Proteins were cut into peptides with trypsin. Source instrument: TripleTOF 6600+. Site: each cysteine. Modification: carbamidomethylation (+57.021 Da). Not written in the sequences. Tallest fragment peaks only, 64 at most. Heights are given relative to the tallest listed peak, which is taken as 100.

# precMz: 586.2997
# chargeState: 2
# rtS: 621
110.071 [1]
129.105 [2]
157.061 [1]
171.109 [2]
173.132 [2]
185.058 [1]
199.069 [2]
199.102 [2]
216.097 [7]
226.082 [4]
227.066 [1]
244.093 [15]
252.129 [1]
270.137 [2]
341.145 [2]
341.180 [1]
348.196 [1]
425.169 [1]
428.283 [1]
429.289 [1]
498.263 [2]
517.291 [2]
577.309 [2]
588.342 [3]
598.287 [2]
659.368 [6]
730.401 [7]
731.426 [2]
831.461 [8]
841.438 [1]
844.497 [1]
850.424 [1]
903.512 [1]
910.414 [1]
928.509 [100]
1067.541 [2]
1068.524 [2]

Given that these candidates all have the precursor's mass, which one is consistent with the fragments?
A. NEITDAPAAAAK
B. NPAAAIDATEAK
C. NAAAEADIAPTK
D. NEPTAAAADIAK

Option D. In terms of matched b and y ions, the counts are 2 for A, 0 for B, 0 for C and 8 for D.

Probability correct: 0.99
Ions assigned: 928.509 [y(10)] | 244.093 [b(2)] | 831.461 [y(9)] | 216.097 [a(2)] | 730.401 [y(8)] | 659.368 [y(7)] | 226.082 [b(2)-H2O] | 588.342 [y(6)] | 341.145 [b(3)] | 517.291 [y(5)] | 227.066 [b(2)-NH3] | 341.180 [PTAA internal] | 425.169 [b(4)-NH3]